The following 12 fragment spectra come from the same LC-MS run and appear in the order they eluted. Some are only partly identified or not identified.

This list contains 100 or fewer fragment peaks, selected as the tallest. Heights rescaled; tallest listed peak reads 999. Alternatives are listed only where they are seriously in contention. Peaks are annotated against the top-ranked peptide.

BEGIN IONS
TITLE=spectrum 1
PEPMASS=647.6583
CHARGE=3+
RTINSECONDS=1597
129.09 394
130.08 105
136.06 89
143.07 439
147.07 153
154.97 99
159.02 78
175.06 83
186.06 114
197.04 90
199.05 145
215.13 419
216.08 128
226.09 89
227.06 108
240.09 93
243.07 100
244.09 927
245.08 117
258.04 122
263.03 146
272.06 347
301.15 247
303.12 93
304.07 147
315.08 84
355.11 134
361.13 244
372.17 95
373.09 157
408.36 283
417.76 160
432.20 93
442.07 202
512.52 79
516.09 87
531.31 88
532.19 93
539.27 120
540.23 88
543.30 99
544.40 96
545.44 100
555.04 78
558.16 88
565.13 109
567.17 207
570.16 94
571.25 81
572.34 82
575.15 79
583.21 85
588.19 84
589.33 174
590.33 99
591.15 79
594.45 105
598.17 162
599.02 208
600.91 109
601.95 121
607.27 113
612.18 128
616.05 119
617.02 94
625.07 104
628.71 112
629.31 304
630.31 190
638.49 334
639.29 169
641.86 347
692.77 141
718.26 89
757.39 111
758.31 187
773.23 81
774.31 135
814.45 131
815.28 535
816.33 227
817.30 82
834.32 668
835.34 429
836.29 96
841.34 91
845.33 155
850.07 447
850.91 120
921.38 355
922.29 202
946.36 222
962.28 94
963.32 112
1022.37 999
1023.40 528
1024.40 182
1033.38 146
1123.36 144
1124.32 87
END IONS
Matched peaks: y(1) +R = 175.06, y(2) +E[Carbamidomethyl] = 361.13, y(4) +ID = 589.33, y(5) +E = 718.26, y(6) +P = 815.28, y(8)^2+ +SK = 516.09, y(10)^2+ +PE = 628.71, y(11)^2+ +K = 692.77, y(12)^2+ +E = 757.39, y(13)^2+ +N = 814.45, y(14)^2+ +A = 850.07, b(2) +EI = 243.07, b(5)-H2O = 539.27, b(10)-H2O^2+ = 555.04, a(2) = 215.13, precursor-H2O^3+ = 641.86, y(6) M+1 = 816.33
Possible identities: {"EIANEKPESKPEIDE[Carbamidomethyl]R": 0.35, "EIANEKPESKPEID[Carbamidomethyl]ER": 0.35, "anything else": 0.30}

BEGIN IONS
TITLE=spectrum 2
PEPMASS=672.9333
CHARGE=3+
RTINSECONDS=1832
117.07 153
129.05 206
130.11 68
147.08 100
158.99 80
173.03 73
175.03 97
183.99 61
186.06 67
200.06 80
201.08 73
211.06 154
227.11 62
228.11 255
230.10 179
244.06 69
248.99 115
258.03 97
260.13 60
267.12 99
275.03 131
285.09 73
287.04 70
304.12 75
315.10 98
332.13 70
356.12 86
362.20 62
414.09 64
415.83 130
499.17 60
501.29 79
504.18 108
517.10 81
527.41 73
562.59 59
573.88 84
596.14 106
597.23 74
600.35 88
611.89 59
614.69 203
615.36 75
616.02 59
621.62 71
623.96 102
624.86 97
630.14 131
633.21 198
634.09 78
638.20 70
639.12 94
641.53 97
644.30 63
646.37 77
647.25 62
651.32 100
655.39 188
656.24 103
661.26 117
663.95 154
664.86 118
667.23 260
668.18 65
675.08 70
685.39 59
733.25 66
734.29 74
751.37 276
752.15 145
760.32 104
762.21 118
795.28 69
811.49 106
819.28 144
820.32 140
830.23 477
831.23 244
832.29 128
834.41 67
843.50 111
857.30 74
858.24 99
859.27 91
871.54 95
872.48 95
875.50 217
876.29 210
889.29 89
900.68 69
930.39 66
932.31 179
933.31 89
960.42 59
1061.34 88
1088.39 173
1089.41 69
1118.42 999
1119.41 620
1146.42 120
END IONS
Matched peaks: y(1) +R = 175.03, y(4) +TC[Carbamidomethyl]C[Carbamidomethyl] = 596.14, y(5) +H = 733.25, y(6) +P = 830.23, y(6)^2+ = 415.83, y(9) +C[Carbamidomethyl]GV = 1146.42, y(9)^2+ = 573.88, y(10)^2+ +E = 638.20, y(12)^2+ +PE = 751.37, y(14)^2+ +PS = 843.50, b(2) +[Carbamidomethyl]-C[Carbamidomethyl]G = 275.03, b(3) +G = 332.13, b(10) = 1088.39, b(14)^2+ = 762.21, a(3) = 304.12, precursor-H2O^3+ = 667.23, y(6) M+1 = 831.23, b(10) M+1 = 1089.41
Possible identities: {"[Carbamidomethyl]-C[Carbamidomethyl]GGPSPEEC[Carbamidomethyl]GVPHTC[Carbamidomethyl]C[Carbamidomethyl]R": 0.80, "anything else": 0.20}

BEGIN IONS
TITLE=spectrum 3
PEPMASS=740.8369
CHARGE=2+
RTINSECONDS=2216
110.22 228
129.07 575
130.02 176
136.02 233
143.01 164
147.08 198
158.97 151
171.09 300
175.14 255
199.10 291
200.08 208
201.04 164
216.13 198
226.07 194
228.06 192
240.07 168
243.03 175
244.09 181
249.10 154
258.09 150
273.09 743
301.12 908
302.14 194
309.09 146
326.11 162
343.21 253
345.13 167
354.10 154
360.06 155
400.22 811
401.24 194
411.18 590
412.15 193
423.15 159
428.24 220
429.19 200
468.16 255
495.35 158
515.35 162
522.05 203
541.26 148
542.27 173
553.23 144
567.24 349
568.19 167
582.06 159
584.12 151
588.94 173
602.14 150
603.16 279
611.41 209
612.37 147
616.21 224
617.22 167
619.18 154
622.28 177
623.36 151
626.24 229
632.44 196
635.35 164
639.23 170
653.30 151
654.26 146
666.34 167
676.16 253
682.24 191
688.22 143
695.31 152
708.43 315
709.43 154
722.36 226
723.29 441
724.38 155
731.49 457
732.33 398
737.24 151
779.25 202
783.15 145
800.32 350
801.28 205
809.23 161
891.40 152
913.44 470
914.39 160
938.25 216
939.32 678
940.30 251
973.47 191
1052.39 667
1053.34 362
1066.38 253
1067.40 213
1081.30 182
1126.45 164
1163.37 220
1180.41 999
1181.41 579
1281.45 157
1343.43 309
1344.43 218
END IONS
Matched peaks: -
Possible identities: none found

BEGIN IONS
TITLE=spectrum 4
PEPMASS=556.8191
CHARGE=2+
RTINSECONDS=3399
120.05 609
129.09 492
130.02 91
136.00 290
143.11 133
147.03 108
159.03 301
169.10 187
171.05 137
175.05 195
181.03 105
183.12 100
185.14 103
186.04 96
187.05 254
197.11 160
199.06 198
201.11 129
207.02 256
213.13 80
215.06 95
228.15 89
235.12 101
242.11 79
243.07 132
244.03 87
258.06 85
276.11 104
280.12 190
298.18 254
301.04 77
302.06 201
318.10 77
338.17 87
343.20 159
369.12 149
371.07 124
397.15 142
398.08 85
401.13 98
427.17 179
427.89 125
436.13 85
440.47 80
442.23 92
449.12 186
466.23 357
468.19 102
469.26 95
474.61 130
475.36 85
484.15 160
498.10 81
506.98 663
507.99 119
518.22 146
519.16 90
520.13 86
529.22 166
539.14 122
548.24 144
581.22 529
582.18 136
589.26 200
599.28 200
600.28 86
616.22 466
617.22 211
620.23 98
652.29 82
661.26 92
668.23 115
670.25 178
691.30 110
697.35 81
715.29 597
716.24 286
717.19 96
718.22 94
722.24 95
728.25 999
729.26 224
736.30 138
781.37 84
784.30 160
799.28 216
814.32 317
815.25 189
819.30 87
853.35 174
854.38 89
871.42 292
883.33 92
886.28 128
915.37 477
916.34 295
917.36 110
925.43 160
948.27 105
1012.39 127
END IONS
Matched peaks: y(1) +R = 175.05, y(3) +PA = 343.20, y(4) +W = 529.22, y(5) +S = 616.22, y(6) +V = 715.29, y(7) +V = 814.32, y(8) +T = 915.37, y(9) +P = 1012.39, y(9)^2+ = 506.98, b(2) +VP = 197.11, b(3) +T = 298.18, b(4) +V = 397.15, b(3)-H2O = 280.12, a(2) = 169.10, a(4) = 369.12, imm(W) = 159.03, y(5) M+1 = 617.22, y(6) M+1 = 716.24, y(7) M+1 = 815.25, y(8) M+1 = 916.34
Possible identities: {"VPTVVSWPAR at M+1": 0.99}

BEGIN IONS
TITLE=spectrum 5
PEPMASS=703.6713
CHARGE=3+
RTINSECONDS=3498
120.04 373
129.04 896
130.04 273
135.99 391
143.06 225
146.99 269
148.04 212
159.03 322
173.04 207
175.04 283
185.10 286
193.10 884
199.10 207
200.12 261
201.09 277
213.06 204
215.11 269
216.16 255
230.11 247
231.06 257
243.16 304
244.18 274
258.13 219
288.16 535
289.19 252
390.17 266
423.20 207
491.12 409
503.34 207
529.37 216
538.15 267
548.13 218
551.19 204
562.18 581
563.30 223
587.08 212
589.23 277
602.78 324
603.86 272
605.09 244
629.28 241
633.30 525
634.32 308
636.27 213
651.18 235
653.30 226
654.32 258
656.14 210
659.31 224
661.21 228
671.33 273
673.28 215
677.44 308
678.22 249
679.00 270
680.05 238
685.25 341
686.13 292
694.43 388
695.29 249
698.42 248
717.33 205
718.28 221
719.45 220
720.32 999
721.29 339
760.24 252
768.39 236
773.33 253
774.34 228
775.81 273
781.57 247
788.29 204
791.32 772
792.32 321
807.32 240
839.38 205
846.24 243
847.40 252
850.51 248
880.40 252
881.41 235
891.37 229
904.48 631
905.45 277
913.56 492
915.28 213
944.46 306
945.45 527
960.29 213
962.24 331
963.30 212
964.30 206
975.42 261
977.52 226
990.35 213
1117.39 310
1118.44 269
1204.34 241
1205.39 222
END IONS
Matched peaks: y(1) +R = 175.04, y(4) +GAS = 390.17, y(5) +T = 491.12, y(6) +A = 562.18, y(7) +A = 633.30, y(8) +S = 720.32, y(9) +A = 791.32, y(10) +L = 904.48, b(2) +TQ = 230.11, b(7) = 891.37, b(8) +A = 962.24, b(9)^2+ +L = 538.15, b(10)^2+ +E = 602.78, b(11)^2+ +L = 659.31, y(9)-H2O = 773.33, b(2)-NH3 = 213.06, y(6) M+1 = 563.30, y(8) M+1 = 721.29, y(9) M+1 = 792.32, y(10) M+1 = 905.45, b(8) M+1 = 963.30
Possible identities: {"TQKEC[Carbamidomethyl]EDALELASAATGASR at M+1": 0.99}

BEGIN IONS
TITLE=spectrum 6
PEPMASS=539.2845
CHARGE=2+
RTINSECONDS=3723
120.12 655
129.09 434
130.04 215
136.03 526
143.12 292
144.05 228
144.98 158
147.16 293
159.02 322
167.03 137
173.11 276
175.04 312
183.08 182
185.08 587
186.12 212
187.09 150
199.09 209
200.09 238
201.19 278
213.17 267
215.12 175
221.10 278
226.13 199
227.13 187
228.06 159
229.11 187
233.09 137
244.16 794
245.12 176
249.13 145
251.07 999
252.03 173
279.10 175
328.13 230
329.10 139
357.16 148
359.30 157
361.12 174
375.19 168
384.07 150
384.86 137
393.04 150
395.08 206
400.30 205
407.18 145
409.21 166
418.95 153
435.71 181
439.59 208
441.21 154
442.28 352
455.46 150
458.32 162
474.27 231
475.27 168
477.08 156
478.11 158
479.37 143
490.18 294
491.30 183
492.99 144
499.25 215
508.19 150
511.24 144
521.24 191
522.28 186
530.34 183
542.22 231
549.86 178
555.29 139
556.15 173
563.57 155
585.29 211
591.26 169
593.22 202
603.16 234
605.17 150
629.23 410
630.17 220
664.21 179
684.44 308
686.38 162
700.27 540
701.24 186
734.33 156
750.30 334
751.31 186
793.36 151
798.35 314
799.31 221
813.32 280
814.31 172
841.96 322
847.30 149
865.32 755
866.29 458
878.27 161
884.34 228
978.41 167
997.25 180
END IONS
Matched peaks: y(1) +R = 175.04, y(2) +E[Carbamidomethyl] = 361.12, y(3) +E = 490.18, y(4) +L = 603.16, y(5) +F = 750.30, y(6) +D = 865.32, y(7) +L = 978.41, b(2) +VL = 213.17, b(3) +D = 328.13, y(6)-H2O = 847.30, a(2) = 185.08, precursor-H2O^2+ = 530.34, imm(F) = 120.12, y(5) M+1 = 751.31, y(6) M+1 = 866.29
Possible identities: {"VLDFLEE[Carbamidomethyl]R": 0.35, "anything else": 0.65}

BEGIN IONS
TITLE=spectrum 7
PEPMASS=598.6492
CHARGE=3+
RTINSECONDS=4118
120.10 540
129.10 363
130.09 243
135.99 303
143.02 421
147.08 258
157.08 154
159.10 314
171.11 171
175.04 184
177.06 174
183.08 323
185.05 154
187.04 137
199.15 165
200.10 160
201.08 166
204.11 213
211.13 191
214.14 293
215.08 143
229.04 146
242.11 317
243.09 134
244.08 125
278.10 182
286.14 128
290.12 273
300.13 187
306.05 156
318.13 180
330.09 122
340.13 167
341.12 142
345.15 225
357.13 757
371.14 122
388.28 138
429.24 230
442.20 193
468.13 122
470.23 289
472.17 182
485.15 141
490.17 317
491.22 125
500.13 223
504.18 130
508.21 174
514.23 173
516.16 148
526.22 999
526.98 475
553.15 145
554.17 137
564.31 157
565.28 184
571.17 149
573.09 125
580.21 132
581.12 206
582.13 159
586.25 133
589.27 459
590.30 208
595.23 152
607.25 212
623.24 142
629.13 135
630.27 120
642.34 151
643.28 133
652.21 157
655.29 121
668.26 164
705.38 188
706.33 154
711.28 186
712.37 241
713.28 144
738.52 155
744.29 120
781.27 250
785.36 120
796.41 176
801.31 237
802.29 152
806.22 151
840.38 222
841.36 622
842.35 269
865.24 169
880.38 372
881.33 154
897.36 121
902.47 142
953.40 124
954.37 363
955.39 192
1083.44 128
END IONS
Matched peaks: y(1) +K = 147.08, y(2) +G = 204.11, y(4) +AI = 388.28, y(5) +Q = 516.16, y(7) +DI = 744.29, y(8) +G = 801.31, y(9) +T = 902.47, b(1) +[Carbamidomethyl]-T = 159.10, b(2) +F = 306.05, b(4) +TT = 508.21, b(5) +V = 607.25, b(10)^2+ = 526.22, y(1)-H2O = 129.10, b(4)-H2O = 490.17, b(5)-H2O = 589.27, a(2) = 278.10, imm(F) = 120.10, b(4)-H2O M+1 = 491.22, b(5)-H2O M+1 = 590.30, y(8) M+1 = 802.29
Possible identities: {"[Carbamidomethyl]-TFTTVVADTGDIQAIGK": 0.75, "anything else": 0.25}

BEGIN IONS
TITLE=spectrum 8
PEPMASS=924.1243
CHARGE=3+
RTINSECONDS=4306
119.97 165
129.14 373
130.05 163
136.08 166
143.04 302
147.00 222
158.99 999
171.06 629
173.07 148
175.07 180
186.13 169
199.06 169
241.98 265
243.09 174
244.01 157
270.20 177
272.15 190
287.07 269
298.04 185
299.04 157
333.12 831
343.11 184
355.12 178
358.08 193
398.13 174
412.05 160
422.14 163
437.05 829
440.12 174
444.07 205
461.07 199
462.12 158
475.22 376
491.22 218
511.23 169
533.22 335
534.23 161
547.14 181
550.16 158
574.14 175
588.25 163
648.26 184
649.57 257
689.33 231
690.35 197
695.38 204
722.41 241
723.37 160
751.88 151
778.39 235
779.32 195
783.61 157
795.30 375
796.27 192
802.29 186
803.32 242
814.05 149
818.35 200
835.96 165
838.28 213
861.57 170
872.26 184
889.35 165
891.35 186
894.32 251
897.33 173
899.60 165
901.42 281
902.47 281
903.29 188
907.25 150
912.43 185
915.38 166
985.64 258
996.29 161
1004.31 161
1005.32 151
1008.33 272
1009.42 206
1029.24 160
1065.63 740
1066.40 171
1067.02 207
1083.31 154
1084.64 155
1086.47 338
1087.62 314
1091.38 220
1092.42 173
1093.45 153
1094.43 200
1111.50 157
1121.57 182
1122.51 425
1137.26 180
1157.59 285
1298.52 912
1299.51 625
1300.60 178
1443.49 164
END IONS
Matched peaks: y(1) +K = 147.00, y(2) +W = 333.12, y(4) +AE = 533.22, y(7) +ATI = 818.35, y(8) +A = 889.35, y(9) +D = 1004.31, y(10) +S = 1091.38, y(14) = 1443.49, y(14)^2+ = 722.41, y(17)^2+ +QLI = 899.60, y(18)^2+ +D[Carbamidomethyl] = 985.64, y(19)^2+ +C[Carbamidomethyl] = 1065.63, y(20)^2+ +L = 1122.51, y(21)^2+ +A = 1157.59, b(2) +VA = 171.06, b(3) +A = 241.98, b(4) +T = 343.11, y(1)-H2O = 129.14, b(5)-NH3 = 440.12, b(6)-NH3 = 511.23, a(2) = 143.04, imm(W) = 158.99, y(4) M+1 = 534.23, y(10) M+1 = 1092.42
Possible identities: {"VAATNALC[Carbamidomethyl]D[Carbamidomethyl]QLIGTGHSDAATIAEWK": 0.65, "VAATNALC[Carbamidomethyl]DQLIGTGH[Carbamidomethyl]SDAATIAEWK": 0.05, "anything else": 0.30}

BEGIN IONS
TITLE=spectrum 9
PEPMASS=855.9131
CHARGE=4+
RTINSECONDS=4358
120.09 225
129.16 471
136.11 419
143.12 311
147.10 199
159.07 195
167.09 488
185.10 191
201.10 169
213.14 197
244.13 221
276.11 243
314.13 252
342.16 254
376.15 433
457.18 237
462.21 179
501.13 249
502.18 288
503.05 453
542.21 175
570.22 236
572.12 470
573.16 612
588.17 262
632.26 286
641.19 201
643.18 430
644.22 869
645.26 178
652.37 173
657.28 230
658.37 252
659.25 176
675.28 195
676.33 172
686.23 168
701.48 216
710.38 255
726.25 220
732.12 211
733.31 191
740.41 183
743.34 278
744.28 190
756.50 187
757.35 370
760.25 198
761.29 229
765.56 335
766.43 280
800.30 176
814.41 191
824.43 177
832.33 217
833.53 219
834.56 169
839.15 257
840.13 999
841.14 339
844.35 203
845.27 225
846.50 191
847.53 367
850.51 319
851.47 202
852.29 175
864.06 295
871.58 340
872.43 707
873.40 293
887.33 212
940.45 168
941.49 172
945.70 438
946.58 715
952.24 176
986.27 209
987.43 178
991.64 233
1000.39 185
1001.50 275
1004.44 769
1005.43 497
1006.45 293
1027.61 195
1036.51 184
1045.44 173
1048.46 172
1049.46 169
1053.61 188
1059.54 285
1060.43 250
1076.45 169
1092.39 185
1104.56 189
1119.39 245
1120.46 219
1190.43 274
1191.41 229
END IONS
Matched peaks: y(1) +K = 147.10, y(2) +E = 276.11, y(4) +GE = 462.21, y(6) +GL = 632.26, y(9) +PFK = 1004.44, y(9)^2+ = 503.05, y(10) +D = 1119.39, y(11) +A = 1190.43, y(15)^2+ = 840.13, y(19)^2+ = 1053.61, y(24)^3+ = 850.51, b(2) +H[Carbamidomethyl]F = 342.16, b(3) +D = 457.18, b(4) +I = 570.22, b(5) +S = 657.28, b(7) +SK = 872.43, b(12)^2+ = 658.37, b(15)^2+ +SQP = 814.41, b(19)^2+ = 1059.54, y(1)-H2O = 129.16, b(6)-H2O = 726.25, a(1) = 167.09, a(2) = 314.13, y(7) or y(21)^3+ = 760.25, imm(F) = 120.09, imm(Y) = 136.11, b(7) M+1 = 873.40, y(9) M+1 = 1005.43, y(10) M+1 = 1120.46, y(11) M+1 = 1191.41
Possible identities: {"H[Carbamidomethyl]FDISSKPSSATSQPDPYDIADPFKGLGEEK": 0.70, "[Carbamidomethyl]-HFDISSKPSSATSQPDPYDIADPFKGLGEEK": 0.15, "anything else": 0.15}

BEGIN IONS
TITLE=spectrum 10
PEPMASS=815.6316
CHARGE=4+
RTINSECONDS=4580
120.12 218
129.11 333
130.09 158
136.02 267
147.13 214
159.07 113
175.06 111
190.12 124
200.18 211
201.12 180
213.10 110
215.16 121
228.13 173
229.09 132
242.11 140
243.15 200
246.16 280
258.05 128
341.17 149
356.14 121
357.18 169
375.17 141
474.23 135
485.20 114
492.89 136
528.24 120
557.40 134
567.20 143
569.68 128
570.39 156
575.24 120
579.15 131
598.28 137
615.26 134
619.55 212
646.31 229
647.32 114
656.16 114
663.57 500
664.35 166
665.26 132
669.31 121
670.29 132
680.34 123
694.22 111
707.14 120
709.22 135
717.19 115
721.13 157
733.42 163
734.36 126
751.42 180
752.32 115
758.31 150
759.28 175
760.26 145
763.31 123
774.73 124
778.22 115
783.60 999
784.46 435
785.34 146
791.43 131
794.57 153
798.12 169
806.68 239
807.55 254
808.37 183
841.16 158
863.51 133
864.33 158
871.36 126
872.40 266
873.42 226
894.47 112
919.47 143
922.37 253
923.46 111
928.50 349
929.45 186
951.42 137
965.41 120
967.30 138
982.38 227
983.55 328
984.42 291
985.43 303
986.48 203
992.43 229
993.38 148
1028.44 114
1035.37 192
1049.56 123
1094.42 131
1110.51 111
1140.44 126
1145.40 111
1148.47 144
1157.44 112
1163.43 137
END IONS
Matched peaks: y(1) +K = 147.13, y(8) = 965.41, y(9) +E = 1094.42, y(15)^2+ = 928.50, y(16)^2+ +Q = 992.43, b(2) +LK = 242.11, b(3) +N = 356.14, b(5) +LE = 598.28, b(6) +A = 669.31, b(10) = 1163.43, y(1)-H2O = 129.11, y(16)-H2O^2+ = 983.55, imm(F) = 120.12, imm(Y) = 136.02
Possible identities: {"LKNLEADYDTLQENFEELEDGKAD[Carbamidomethyl]M[Oxidation]QK": 0.70, "anything else": 0.30}

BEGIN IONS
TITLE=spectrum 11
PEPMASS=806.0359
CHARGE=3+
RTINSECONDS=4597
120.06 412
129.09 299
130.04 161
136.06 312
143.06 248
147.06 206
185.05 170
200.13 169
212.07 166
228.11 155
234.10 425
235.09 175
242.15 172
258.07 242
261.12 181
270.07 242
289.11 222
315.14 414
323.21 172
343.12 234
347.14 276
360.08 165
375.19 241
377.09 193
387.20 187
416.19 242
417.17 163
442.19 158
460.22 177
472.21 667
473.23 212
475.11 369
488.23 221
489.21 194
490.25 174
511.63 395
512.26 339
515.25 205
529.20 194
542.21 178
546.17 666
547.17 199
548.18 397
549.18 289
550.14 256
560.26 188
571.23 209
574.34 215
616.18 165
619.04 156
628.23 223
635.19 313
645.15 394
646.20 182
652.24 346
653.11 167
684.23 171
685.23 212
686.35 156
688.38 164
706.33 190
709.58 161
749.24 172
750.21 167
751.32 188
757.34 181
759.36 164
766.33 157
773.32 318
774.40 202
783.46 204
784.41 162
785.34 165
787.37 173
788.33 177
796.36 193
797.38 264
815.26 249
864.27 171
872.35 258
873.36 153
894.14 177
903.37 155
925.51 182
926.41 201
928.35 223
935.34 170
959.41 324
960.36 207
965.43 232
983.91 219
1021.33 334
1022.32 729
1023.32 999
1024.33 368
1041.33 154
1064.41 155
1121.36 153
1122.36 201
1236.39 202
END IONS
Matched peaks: y(1) +K = 147.06, y(3) +VE = 375.19, y(4) +P = 472.21, y(5) +Y = 635.19, y(8) +NTD = 965.43, y(20)^2+ = 1064.41, b(2) +[Carbamidomethyl]-C[Carbamidomethyl]A = 289.11, b(3) +A = 360.08, b(4) +D = 475.11, b(5) +A = 546.17, b(6) +V = 645.15, b(7) +Q = 773.32, b(8) +V = 872.35, b(15)^2+ = 783.46, b(19)^2+ = 1021.33, y(1)-H2O = 129.09, y(2)-H2O = 258.07, imm(F) = 120.06, imm(Y) = 136.06, y(4) M+1 = 473.23, b(5) M+1 = 547.17, b(6) M+1 = 646.20, b(7) M+1 = 774.40, b(8) M+1 = 873.36
Possible identities: {"[Carbamidomethyl]-C[Carbamidomethyl]AADAVQVFGGNGFNTDYPVEK": 0.70, "anything else": 0.30}

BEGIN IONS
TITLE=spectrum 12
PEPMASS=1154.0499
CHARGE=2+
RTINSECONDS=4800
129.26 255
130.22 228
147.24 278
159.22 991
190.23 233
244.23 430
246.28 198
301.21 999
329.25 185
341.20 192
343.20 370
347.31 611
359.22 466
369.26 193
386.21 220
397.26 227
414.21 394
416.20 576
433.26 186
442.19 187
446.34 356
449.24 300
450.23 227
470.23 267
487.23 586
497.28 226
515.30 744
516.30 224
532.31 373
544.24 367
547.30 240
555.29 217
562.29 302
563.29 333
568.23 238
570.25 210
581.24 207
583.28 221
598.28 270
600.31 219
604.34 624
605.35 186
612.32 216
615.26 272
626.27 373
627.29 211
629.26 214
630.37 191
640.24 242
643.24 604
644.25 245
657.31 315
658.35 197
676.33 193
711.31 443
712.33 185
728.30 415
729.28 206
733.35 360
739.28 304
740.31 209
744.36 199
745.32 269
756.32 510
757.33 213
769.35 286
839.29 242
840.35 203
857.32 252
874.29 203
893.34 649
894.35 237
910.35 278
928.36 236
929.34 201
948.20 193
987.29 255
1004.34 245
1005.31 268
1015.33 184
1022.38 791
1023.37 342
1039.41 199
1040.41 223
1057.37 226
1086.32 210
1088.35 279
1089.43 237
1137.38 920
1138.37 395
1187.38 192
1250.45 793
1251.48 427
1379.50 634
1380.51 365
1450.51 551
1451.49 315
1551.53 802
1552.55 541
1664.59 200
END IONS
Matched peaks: y(1) +K = 147.24, y(2) +V = 246.28, y(3) +T = 347.31, y(4) +V = 446.34, y(5) +T = 547.30, y(6) +G = 604.34, y(7) +E = 733.35, y(8) +C[Carbamidomethyl] = 893.34, y(9) +E = 1022.38, y(10) +D = 1137.38, y(11) +L = 1250.45, y(12) +E = 1379.50, y(13) +A = 1450.51, y(14) +T = 1551.53, y(15) +I = 1664.59, b(3) +VGW = 343.20, b(4) +D[Carbamidomethyl] = 515.30, b(5) +Q = 643.24, b(6) +I = 756.32, b(7) +T = 857.32, b(8) +A = 928.36, b(9) +E = 1057.37, y(9)-H2O = 1004.34, y(9)-NH3 = 1005.31, b(4)-H2O = 497.28, b(6)-NH3 = 739.28, b(7)-H2O = 839.29, b(8)-H2O = 910.35, b(9)-H2O = 1039.41, b(9)-NH3 = 1040.41, a(5) = 615.26, b(5)-NH3 or y(11)^2+ = 626.27, imm(W) = 159.22, b(4) M+1 = 516.30, y(6) M+1 = 605.35, b(5) M+1 = 644.25, b(6) M+1 = 757.33, y(8) M+1 = 894.35, y(9) M+1 = 1023.37, y(10) M+1 = 1138.37, y(11) M+1 = 1251.48, y(12) M+1 = 1380.51, y(13) M+1 = 1451.49, y(14) M+1 = 1552.55
Possible identities: {"VGWD[Carbamidomethyl]QITAELDEC[Carbamidomethyl]EGTVTVK": 0.75, "anything else": 0.25}

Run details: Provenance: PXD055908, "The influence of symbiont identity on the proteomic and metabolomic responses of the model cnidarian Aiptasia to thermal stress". Sample source (organism): Exaiptasia diaphana. The study asks how the identity of the dinoflagellate symbiont (native Breviolum minutum versus non-native Symbiodinium microadriaticum or Durusdinium trenchii) shapes the host proteome and metabolome response of the anemone Aiptasia to heat stress. Inoculated anemones were kept at control temperature or ramped to 32 °C, with 5 replicate jars per symbiont and temperature, and the host fraction was analysed. Recorded for this sample: material: host tissue fraction (symbionts removed). The protease here was trypsin. Peptides were fragmented with HCD and the spectra were recorded on Orbitrap Fusion Lumos. Fragment tolerance: 0.5 m/z.